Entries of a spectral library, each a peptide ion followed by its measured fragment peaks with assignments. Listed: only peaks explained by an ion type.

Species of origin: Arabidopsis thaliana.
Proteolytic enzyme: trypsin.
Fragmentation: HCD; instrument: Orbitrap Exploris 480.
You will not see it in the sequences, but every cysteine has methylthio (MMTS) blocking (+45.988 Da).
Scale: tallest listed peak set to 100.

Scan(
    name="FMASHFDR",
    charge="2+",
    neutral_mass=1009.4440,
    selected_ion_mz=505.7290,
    ions=[
    (120.081, 59, "imm F"),
    (131.082, 1, "int AS-CO"),
    (159.077, 2, "int AS"),
    (175.091, 4, "int MA-CO"),
    (175.119, 28, "y1"),
    (197.104, 1, "int SH-CO"),
    (203.086, 3, "int MA"),
    (225.099, 5, "int SH"),
    (251.122, 68, "a2"),
    (257.140, 1, "int HF-CO"),
    (278.125, 2, "int ASH-H2O"),
    (279.117, 21, "b2"),
    (285.135, 2, "int HF"),
    (287.641, 19, "y4^2"),
    (290.147, 5, "y2"),
    (296.136, 5, "int ASH"),
    (322.152, 3, "y5-H2O^2"),
    (331.157, 15, "y5^2"),
    (350.154, 4, "b3"),
    (357.671, 2, "y6-H2O^2"),
    (366.676, 16, "y6^2"),
    (372.168, 2, "int SHF"),
    (400.161, 2, "int HFD"),
    (420.188, 1, "y3-NH3"),
    (423.191, 2, "y7-H2O^2"),
    (432.196, 18, "y7^2"),
    (437.215, 18, "y3"),
    (443.204, 2, "int ASHF"),
    (487.195, 2, "int SHFD"),
    (557.247, 3, "y4-NH3"),
    (574.276, 19, "y4"),
    (643.296, 3, "y5-H2O"),
    (644.281, 2, "y5-NH3"),
    (661.306, 39, "y5"),
    (714.333, 7, "y6-H2O"),
    (715.320, 7, "y6-NH3"),
    (732.344, 100, "y6"),
    (845.370, 2, "y7-H2O"),
    (846.362, 2, "y7-NH3"),
    (863.385, 26, "y7")
]
)
P(correct): 99%

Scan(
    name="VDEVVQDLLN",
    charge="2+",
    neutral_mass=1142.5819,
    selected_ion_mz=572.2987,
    ions=[
    (133.061, 100, "y1"),
    (171.150, 2, "int VV-CO"),
    (187.108, 5, "a2"),
    (199.145, 3, "int VV"),
    (199.181, 4, "int LL-CO"),
    (215.103, 23, "b2"),
    (227.176, 3, "int LL"),
    (228.135, 7, "y2-H2O"),
    (229.119, 24, "y2-NH3"),
    (244.094, 13, "int QD"),
    (245.077, 11, "int DE"),
    (246.145, 23, "y2"),
    (310.177, 2, "int EVV-H2O"),
    (316.151, 2, "a3"),
    (326.135, 5, "b3-H2O"),
    (328.188, 5, "int EVV"),
    (342.204, 7, "y3-NH3"),
    (343.162, 17, "int VQD"),
    (344.146, 53, "b3"),
    (357.178, 13, "int QDL"),
    (415.221, 8, "a4"),
    (425.204, 5, "b4-H2O"),
    (442.231, 5, "int VVQD"),
    (443.215, 33, "b4"),
    (456.245, 8, "y4-H2O"),
    (470.262, 4, "int QDLL"),
    (514.289, 4, "a5"),
    (542.284, 15, "b5"),
    (584.309, 2, "y5-H2O"),
    (602.316, 2, "y5"),
    (670.346, 4, "b6"),
    (785.369, 16, "b7"),
    (898.460, 3, "b8")
]
)
P(correct): 99%